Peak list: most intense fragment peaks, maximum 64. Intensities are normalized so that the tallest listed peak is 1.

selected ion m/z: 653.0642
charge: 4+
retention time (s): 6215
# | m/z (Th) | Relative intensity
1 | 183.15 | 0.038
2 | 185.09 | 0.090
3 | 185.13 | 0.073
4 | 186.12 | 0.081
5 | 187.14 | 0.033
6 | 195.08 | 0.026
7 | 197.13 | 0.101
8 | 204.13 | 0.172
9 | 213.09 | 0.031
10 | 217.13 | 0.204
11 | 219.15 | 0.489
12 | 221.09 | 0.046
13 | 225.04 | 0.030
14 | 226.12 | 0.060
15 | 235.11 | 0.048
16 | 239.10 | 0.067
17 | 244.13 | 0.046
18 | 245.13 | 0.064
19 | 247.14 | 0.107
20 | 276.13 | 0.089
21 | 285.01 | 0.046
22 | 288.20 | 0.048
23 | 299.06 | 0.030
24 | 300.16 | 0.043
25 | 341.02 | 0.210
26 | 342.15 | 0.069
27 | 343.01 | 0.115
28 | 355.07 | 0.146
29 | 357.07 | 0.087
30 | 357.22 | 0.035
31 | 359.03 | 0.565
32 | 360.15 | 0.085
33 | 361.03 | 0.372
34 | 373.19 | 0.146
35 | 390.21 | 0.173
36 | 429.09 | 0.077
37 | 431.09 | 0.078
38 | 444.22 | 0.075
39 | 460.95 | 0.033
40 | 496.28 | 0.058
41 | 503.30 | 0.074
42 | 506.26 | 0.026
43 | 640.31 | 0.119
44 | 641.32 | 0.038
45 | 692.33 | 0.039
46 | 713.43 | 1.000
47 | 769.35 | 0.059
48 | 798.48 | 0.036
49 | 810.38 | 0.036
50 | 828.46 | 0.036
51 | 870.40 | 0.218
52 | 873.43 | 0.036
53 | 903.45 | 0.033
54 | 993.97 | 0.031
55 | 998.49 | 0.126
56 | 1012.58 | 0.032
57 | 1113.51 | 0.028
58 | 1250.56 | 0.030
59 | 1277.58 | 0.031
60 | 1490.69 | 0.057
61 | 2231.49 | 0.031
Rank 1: VFDPFQAWKDVYDKTESYWGK
ID confidence: 90%
Modified residues: none | Monoisotopic mass: 2608.2274 Da | Matched intensity: 31% | Bonds covered: 9 of 20 | Residues the ladder does not order: V1-F2, D3-K9, D10-Y12, S17-Y18, G20-K21
Ions assigned: 186.12 is y2-H2O, 204.13 is y2, 219.15 is a2, 247.14 is b2, 360.15 is FDP internal, 373.19 is y3-NH3, 390.21 is y3, 444.22 is PFQA internal, 506.26 is KDVY internal, 640.31 is y5, 769.35 is y6, 870.40 is y7, 993.97 is y16-NH3++, 998.49 is y8, 1113.51 is y9, 1490.69 is y12
Probably mixed in: LAESLSFPVLADPLSQLR (3+, m/z 652.70): 185.13 is b2, 288.20 is y2, 503.30 is y4, 713.43 is y6, 828.46 is y7, 1012.58 is y9

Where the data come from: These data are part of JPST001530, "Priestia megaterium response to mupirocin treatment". The biological source of the sample is Priestia megaterium NBRC 15308 = ATCC 14581. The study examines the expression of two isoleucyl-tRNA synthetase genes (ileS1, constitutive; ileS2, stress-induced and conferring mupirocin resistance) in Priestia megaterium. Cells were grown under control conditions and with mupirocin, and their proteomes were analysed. Sample conditions: strain: NBRC 15308 (ATCC 14581). The digestion used trypsin. Mass spectrometer used: Q Exactive.